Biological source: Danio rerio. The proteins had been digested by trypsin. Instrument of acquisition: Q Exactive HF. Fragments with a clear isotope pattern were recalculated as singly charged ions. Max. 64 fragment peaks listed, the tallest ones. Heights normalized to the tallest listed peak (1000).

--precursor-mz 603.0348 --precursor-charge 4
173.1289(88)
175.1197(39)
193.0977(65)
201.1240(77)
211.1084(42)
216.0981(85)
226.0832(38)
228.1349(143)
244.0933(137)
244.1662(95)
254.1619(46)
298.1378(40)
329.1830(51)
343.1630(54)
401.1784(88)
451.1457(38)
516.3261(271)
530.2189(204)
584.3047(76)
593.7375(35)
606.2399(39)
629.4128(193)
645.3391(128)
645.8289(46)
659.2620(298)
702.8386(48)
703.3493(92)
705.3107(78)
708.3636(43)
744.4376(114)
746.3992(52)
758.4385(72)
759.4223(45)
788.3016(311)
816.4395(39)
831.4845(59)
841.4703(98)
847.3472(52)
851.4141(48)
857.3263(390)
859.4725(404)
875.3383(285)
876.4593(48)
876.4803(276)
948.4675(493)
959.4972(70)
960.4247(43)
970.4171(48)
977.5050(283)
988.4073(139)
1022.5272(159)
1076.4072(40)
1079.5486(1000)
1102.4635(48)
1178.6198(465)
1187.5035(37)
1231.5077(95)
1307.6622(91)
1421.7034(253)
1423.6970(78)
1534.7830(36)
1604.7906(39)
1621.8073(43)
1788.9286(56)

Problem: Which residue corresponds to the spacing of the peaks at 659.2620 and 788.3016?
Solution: The difference is 129.0396, which corresponds to glutamate (E), residue mass 129.0426.

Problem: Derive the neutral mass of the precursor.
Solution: By the relation M = (m/z − 1.00728) × 4, M is 2408.110 Da.

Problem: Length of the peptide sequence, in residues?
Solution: Length: 21 residues.

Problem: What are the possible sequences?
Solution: REDEEESLNEVGYDDIGGVRK (99%)

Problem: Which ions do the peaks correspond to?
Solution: 173.1289 (int. SL-CO) | 201.1240 (int. SL) | 216.0981 (int. NE-CO) | 226.0832 (int. NE-H2O) | 228.1349 (int. LN) | 244.0933 (int. NE) | 343.1630 (int. NEV) | 401.1784 (b3) | 451.1457 (int. GYDD) | 516.3261 (y5) | 530.2189 (b4) | 629.4128 (y6) | 659.2620 (b5) | 702.8386 (y13-NH3(2+)) | 744.4376 (y7) | 788.3016 (b6) | 847.3472 (a7) | 857.3263 (b7-H2O) | 859.4725 (y8) | 875.3383 (b7) | 970.4171 (b8-H2O) | 1022.5272 (y9) | 1079.5486 (y10) | 1102.4635 (b9) | 1178.6198 (y11) | 1231.5077 (b10) | 1307.6622 (y12) | 1421.7034 (y13) | 1534.7830 (y14) | 1604.7906 (y15-NH3) | 1621.8073 (y15)

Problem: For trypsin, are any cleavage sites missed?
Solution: Cleavage was missed after R1 and R20, for a total of 2.

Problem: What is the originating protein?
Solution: Transitional endoplasmic reticulum ATPase (vcp, Q7ZU99), residues 191 to 211.

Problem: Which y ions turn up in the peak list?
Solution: y5, y6, y7, y8, y9, y10, y11, y12, y13, y14 and y15.